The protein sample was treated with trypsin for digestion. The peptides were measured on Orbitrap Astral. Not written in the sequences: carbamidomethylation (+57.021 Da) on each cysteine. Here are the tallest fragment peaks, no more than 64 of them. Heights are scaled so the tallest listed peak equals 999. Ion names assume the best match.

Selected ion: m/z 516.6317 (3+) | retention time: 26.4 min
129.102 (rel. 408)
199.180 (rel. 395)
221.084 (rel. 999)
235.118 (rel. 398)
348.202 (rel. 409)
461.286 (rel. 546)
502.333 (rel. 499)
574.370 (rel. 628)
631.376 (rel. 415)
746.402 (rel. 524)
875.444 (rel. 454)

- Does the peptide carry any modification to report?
  No, there is none to report.

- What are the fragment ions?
  y(4): 502.333
y(5): 631.376
y(6): 746.402
y(7): 875.444
b(2): 235.118
b(3): 348.202
b(4): 461.286
b(5): 574.370

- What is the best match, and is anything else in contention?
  {"PHILIVEDETIIR": "high"}